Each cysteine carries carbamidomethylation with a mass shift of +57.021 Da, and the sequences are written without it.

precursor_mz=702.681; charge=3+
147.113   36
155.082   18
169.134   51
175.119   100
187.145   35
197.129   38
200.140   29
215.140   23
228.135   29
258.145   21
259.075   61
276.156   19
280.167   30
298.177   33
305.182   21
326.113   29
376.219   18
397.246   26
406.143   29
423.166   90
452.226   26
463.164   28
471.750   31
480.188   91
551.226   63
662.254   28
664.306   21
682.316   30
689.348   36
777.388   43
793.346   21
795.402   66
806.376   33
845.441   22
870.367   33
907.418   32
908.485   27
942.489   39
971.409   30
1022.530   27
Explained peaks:
147.113 → y1+
305.182 → y3+
376.219 → y4+
870.367 → y8+
971.409 → y9+
452.226 → b5+
682.316 → b7+
795.402 → b8+
908.485 → b9+
1022.530 → b10+
200.140 → y2-H2O+
806.376 → y8-CH4SO+
907.418 → y9-CH4SO+
664.306 → b7-H2O+
777.388 → b8-H2O+
Top candidate: GASHVETLINLTSM(+15.99)MEASAK
ID confidence: low, 50%
Other contenders: GASHVETLINLTSMM(+15.99)EASAK - low, 45%
Same sequence; the site is what is uncertain.
Protein: Lipoprotein (NITMOv2_4118, A0A0K2GHS3); Species: Nitrospira moscoviensis

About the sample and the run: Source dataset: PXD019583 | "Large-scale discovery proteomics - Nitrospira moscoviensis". The sample under study is from Nitrospira moscoviensis. The protein sample was treated with trypsin for digestion. The instrument was Q Exactive.